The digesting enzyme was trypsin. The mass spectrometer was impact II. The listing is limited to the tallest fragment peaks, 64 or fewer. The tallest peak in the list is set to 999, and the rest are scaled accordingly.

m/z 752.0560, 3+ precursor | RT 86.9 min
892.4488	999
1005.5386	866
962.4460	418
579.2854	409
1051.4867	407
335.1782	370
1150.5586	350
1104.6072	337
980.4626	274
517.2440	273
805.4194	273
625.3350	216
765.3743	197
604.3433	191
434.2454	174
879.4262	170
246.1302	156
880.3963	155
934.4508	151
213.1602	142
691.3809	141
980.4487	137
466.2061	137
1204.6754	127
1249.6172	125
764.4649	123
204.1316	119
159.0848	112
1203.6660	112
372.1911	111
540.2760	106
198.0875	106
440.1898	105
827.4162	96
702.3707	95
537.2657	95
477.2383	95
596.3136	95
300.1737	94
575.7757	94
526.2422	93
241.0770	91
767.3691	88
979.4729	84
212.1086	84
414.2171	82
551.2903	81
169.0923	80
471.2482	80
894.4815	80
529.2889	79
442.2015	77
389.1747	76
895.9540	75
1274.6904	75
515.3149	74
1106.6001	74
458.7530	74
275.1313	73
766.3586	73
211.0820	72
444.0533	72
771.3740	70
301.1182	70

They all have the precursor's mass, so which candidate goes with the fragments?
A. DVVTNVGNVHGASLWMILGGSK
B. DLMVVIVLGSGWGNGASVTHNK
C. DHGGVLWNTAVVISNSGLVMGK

Option C. Per candidate, the matched b and y ions number 0 for A, 0 for B and 21 for C.

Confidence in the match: 99%
Ion assignments: y2 at 204.1316, internal VL at 213.1602, y3 at 335.1782, y4 at 434.2454, b5 at 466.2061, b10-H2O(2+) at 517.2440, b10(2+) at 526.2422, a6 at 551.2903, b11(2+) at 575.7757, b6 at 579.2854, y6 at 604.3433, y7 at 691.3809, b7 at 765.3743, y8 at 805.4194, b8 at 879.4262, y9 at 892.4488, b9-H2O at 962.4460, b9 at 980.4626, y10 at 1005.5386, b10 at 1051.4867, y11 at 1104.6072, b11 at 1150.5586, y12 at 1203.6660, y12 M+1 at 1204.6754, b12 at 1249.6172, y13 at 1274.6904